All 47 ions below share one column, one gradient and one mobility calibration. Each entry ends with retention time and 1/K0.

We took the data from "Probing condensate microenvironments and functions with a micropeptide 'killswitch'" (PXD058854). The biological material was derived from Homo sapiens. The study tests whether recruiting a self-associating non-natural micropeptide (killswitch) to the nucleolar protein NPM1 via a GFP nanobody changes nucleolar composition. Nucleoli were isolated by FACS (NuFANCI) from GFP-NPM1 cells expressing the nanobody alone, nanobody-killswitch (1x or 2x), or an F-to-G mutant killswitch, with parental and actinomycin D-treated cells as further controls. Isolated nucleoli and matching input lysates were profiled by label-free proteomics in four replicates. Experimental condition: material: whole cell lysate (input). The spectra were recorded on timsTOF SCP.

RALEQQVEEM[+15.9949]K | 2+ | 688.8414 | 19.7 min | 0.965
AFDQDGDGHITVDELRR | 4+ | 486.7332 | 27.1 min | 0.796
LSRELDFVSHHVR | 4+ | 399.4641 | 24.7 min | 0.689
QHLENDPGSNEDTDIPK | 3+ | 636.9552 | 17.5 min | 0.848
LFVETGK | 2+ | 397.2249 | 21.1 min | 0.743
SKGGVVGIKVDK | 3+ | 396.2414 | 15.4 min | 0.749
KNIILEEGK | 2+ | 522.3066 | 18.0 min | 0.865
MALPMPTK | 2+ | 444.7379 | 31.2 min | 0.761
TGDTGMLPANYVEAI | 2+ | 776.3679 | 49.5 min | 1.027
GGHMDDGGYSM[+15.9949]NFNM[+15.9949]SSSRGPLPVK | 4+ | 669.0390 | 36.5 min | 0.920
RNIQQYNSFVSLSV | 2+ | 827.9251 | 42.6 min | 1.058
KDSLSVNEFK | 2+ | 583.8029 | 22.7 min | 0.899
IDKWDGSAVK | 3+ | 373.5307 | 16.9 min | 0.709
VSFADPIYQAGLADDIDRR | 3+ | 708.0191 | 43.5 min | 0.995
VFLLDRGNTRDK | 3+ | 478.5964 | 23.0 min | 0.766
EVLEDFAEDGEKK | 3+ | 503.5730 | 26.9 min | 0.792
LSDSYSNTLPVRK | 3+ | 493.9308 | 22.5 min | 0.777
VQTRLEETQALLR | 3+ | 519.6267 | 29.7 min | 0.781
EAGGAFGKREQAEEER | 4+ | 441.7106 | 11.9 min | 0.802
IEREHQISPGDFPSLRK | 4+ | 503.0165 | 26.5 min | 0.815
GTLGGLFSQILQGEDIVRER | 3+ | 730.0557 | 58.4 min | 0.970
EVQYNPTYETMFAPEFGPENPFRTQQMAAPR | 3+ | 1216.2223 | 51.4 min | 1.162
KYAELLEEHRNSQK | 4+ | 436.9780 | 15.5 min | 0.737
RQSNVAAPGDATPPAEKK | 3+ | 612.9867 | 12.6 min | 0.906
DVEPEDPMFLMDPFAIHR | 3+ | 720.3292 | 59.3 min | 0.925
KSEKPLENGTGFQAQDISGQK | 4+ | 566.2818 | 23.0 min | 0.877
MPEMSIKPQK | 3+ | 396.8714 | 21.7 min | 0.731
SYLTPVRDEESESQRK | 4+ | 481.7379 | 17.6 min | 0.796
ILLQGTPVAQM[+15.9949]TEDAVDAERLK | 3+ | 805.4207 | 50.3 min | 1.018
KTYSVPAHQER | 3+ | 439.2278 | 11.4 min | 0.799
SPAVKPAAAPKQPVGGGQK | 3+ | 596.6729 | 13.2 min | 0.908
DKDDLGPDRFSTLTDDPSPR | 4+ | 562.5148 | 31.4 min | 0.785
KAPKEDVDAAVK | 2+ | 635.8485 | 11.9 min | 0.935
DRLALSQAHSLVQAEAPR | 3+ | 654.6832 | 30.7 min | 0.917
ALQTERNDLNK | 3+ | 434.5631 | 12.5 min | 0.725
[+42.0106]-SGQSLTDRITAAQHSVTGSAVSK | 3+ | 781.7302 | 35.4 min | 0.999
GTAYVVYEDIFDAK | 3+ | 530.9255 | 47.5 min | 0.804
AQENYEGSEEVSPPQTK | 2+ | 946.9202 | 18.4 min | 1.119
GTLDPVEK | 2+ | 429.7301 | 17.3 min | 0.767
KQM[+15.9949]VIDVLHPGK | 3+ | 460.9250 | 24.0 min | 0.746
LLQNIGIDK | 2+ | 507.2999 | 30.3 min | 0.856
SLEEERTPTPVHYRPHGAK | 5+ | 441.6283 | 15.3 min | 0.787
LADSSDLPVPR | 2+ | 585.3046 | 29.1 min | 0.875
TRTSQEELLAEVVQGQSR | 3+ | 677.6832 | 37.6 min | 0.956
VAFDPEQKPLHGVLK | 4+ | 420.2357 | 30.0 min | 0.787
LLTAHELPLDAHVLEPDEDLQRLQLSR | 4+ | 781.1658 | 47.1 min | 1.008
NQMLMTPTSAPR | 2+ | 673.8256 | 27.1 min | 0.951